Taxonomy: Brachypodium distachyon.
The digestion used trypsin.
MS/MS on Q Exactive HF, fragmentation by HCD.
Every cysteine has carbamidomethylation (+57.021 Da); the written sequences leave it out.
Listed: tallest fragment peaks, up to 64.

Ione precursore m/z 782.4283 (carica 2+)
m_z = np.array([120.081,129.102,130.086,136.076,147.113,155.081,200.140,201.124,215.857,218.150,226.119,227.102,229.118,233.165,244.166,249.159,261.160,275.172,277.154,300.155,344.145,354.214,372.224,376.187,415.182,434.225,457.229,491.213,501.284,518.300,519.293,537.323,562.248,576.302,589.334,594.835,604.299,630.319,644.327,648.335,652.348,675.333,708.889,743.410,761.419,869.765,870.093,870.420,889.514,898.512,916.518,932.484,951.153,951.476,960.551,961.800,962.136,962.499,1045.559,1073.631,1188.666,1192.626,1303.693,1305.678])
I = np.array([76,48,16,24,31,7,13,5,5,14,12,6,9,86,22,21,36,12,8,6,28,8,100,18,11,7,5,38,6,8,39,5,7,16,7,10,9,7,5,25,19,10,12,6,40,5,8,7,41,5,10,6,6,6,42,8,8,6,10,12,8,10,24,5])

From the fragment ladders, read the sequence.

In neutral form, the 2+ precursor at m/z 782.4283 has a mass of 1562.842 Da.

y series, reading in from the C-terminus, initial value water plus a proton (19.018):
y1 147.113: +128.095 = K
y2 218.150: +71.037 = A
y3 275.172: +57.022 = G
y4 372.224: +97.052 = P
y5 519.293: +147.069 = F
y6 648.335: +129.042 = E
y7 761.419: +113.084 = L/I
y8 889.514: +128.095 = K
y9 960.551: +71.037 = A
y10 1073.631: +113.080 = L/I
y11 1188.666: +115.035 = D
y12 1303.693: +115.027 = D
How far from the last y ion to MH+? 260.16 = perhaps F + L/I (order unknown)

b ions in order from the N-terminus, measured from a proton (1.007):
b2 261.160: +260.153 = perhaps F + L/I (order unknown)
b3 376.187: +115.027 = D
b4 491.213: +115.026 = D
b5 604.299: +113.086 = L/I
b6 675.333: +71.034 = A
b8 916.518: +241.185 = perhaps K + L/I (order unknown)
b9 1045.559: +129.041 = E
b10 1192.626: +147.067 = F

So far the sequence reads (260.153 Da)DDLAKLEFPGAK, with masses in place of the unread parts. L = Leu or Ile.

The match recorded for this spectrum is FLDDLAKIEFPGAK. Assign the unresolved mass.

The gap of 260.153 is FL, calculated 260.152.
The whole peptide comes to 1562.834 Da, against 1562.842 measured.

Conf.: very high, 99%
Matched peaks: imm F at 120.081 | y1-18 at 129.102 | y1-17 at 130.086 | y1 at 147.113 | internal-PG at 155.081 | y2-18 at 200.140 | y2-17 at 201.124 | y2 at 218.150 | internal-PGA at 226.119 | internal-LD at 229.118 | a2 at 233.165 | b2 at 261.160 | y3 at 275.172 | internal-DLA at 300.155 | internal-LDD at 344.145 | y4-18 at 354.214 | y4 at 372.224 | b3 at 376.187 | internal-DDLA at 415.182 | internal-LDDL at 457.229 | b4 at 491.213 | internal-KIEF at 518.300 | y5 at 519.293 | y10(2+) at 537.323 | a5 at 576.302 | y11(2+) at 594.835 | b5 at 604.299 | y6-18 at 630.319 | y6 at 648.335 | y12(2+) at 652.348 | b6 at 675.333 | y13(2+) at 708.889 | y7-18 at 743.410 | y7 at 761.419 | y8 at 889.514 | b8-18 at 898.512 | b8 at 916.518 | y9 at 960.551 | b9 at 1045.559 | y10 at 1073.631 | y11 at 1188.666 | b10 at 1192.626 | y12 at 1303.693